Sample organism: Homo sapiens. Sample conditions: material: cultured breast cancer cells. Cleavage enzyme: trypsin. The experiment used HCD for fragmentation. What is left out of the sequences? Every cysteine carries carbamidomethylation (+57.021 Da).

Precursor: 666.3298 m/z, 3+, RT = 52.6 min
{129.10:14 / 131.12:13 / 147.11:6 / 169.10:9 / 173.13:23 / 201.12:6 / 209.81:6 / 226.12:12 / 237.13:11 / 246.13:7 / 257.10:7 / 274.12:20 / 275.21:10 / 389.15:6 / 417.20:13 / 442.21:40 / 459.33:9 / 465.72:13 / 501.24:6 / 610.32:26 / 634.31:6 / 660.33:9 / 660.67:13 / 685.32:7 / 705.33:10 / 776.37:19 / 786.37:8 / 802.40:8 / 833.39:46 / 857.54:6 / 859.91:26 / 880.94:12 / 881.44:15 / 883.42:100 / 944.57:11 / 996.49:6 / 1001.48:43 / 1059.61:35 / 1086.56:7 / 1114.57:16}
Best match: RFSDQAAGPAIPTSNSYSK 99%
Formula: C86H133N25O30
Monoisotopic mass: 1995.9650 Da
Precursor mass error: +1.3 ppm
Bonds covered: 9 of 18
Organism: Homo sapiens
Observed mass: 1995.968 Da
Order not shown by the fragments: R1-A6, S14-S18
Fragment assignments:
{129.10:14 y1-H2O / 131.12:13 none / 147.11:6 y1 / 169.10:9 internal PA / 173.13:23 none / 201.12:6 none / 209.81:6 none / 226.12:12 internal AGP / 237.13:11 none / 246.13:7 none / 257.10:7 none / 274.12:20 none / 275.21:10 none / 389.15:6 none / 417.20:13 b8(2+) / 442.21:40 y8(2+) / 459.33:9 none / 465.72:13 b9(2+) / 501.24:6 b10(2+) / 610.32:26 none / 634.31:6 none / 660.33:9 none / 660.67:13 none / 685.32:7 y6 / 705.33:10 b6 / 776.37:19 b7 / 786.37:8 y7 / 802.40:8 none / 833.39:46 b8 / 857.54:6 none / 859.91:26 none / 880.94:12 none / 881.44:15 none / 883.42:100 y8 / 944.57:11 none / 996.49:6 y9 / 1001.48:43 b10 / 1059.61:35 none / 1086.56:7 a11 / 1114.57:16 b11}
Further peaks fit a co-eluting peptide: LCDSGELVAIKK [z=2] - 274.12: b2; 275.21: y2; 389.15: b3; 459.33: y4; 857.54: y8; 944.57: y9; 1059.61: y10